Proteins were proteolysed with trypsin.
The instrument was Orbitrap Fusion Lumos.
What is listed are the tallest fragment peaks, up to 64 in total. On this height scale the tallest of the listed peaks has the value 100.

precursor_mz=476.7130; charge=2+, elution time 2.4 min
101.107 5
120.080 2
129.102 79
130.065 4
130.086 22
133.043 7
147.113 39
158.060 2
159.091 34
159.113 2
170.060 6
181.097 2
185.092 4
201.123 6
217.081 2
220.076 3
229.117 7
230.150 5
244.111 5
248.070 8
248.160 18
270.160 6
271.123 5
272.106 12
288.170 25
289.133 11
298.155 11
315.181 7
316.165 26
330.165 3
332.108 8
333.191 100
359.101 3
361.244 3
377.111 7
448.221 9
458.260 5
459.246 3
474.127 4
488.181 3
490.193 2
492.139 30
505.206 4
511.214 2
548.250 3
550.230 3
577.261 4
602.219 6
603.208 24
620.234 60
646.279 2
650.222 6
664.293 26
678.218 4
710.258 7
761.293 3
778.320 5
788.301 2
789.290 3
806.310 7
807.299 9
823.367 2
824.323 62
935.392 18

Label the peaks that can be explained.
101.107 = a1, 129.102 = y1-H2O, 130.086 = y1-NH3, 133.043 = imm(C(cam)), 147.113 = y1, 159.091 = imm(W), 217.081 = int SE, 220.076 = int C(+57.02)S-CO, 248.070 = int C(+57.02)S, 271.123 = b2-H2O, 272.106 = b2-NH3, 289.133 = b2, 315.181 = y2-H2O, 316.165 = y2-NH3, 332.108 = int SED, 333.191 = y2, 359.101 = int C(+57.02)SE-H2O, 377.111 = int C(+57.02)SE, 448.221 = y3, 488.181 = b4-NH3, 492.139 = int C(+57.02)SED, 505.206 = b4, 577.261 = y4, 602.219 = b5-H2O, 603.208 = b5-NH3, 620.234 = b5, 646.279 = y5-H2O, 664.293 = y5, 778.320 = a6, 788.301 = b6-H2O, 789.290 = b6-NH3, 806.310 = b6, 807.299 = y6-NH3, 824.323 = y6

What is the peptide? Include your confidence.
KC(+57.02)SEDWK
Certainty: high, 99%
Other possibilities: n/a

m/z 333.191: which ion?
mz=333.191; ion=y2; description=the last 2 residues (WK), charge 1+

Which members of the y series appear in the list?
y1, y2, y3, y4, y5 and y6.

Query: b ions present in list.
b2, b4, b5 and b6.

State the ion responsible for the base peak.
For m/z 333.191, the assignment is y2: the last 2 residues (WK), charge 1+.